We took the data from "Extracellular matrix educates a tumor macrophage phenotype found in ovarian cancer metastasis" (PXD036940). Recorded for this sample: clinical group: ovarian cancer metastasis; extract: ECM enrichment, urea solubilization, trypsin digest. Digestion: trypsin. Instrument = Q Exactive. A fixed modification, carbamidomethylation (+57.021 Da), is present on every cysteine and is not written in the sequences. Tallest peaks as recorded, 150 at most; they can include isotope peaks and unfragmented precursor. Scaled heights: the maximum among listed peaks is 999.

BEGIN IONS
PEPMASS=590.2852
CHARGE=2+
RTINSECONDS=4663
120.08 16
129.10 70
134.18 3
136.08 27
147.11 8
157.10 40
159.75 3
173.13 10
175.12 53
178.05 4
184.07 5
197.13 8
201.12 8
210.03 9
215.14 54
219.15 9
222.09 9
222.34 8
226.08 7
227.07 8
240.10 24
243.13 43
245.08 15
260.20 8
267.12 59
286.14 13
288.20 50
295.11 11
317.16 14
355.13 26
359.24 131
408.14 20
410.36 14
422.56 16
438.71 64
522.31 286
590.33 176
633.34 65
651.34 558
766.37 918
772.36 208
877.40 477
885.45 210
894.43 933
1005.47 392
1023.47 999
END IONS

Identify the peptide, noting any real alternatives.
[Carbamyl]-LEQDEYALR
Assignment confidence: 90%

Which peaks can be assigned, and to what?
[(129.10, "a1"), (136.08, "imm Y"), (157.10, "b1"), (175.12, "y1"), (227.07, "internal DE-H2O"), (245.08, "internal DE"), (286.14, "b2"), (288.20, "y2"), (359.24, "y3"), (408.14, "internal DEY"), (438.71, "y7-H2O++"), (522.31, "y4"), (633.34, "y5-H2O"), (651.34, "y5"), (766.37, "y6"), (877.40, "y7-NH3"), (894.43, "y7"), (1005.47, "b8"), (1023.47, "y8")]